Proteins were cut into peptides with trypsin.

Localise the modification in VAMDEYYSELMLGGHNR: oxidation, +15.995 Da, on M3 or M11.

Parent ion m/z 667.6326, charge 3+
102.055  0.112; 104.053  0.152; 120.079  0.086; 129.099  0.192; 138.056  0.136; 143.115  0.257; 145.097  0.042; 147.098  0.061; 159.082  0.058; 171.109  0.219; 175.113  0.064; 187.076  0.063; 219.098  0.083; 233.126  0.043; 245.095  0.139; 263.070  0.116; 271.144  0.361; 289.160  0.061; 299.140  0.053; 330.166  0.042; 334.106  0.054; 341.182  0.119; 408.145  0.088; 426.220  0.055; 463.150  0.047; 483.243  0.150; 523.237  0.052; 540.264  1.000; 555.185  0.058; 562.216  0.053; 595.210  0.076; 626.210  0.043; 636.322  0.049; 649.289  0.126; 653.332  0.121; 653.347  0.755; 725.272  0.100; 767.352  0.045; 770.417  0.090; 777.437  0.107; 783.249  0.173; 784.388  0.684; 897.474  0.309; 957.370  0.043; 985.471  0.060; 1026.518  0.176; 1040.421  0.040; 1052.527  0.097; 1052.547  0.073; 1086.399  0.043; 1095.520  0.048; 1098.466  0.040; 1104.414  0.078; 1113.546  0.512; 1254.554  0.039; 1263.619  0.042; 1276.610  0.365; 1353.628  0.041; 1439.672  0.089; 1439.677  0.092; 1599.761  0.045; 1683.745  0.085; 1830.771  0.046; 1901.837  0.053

The modification must be on M3, not on M11, to fit y7+ at 784.388, y10+ at 1113.546 and y11+ at 1276.610. It sits on M3: VAM(+15.99)DEYYSELMLGGHNR.

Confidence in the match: very strong
Labelled peaks: 102.055: imm(E) | 104.053: imm(M) | 143.115: a2+ | 263.070: int M(+15.99)D | 289.160: y2+ | 330.166: int SEL | 334.106: int AM(+15.99)D | 426.220: y3+ | 463.150: int AM(+15.99)DE | 483.243: y4+ | 523.237: y5-NH3+ | 540.264: y5+ | 562.216: b5+ | 636.322: y6-NH3+ | 653.347: y6+ | 725.272: b6+ | 784.388: y7+ | 897.474: y8+ | 957.370: b8-H2O+ | 1026.518: y9+ | 1040.421: b9-CH4SO+ | 1086.399: b9-H2O+ | 1104.414: b9+ | 1113.546: y10+ | 1276.610: y11+ | 1439.672: y12+ | 1683.745: y14+ | 1830.771: y15+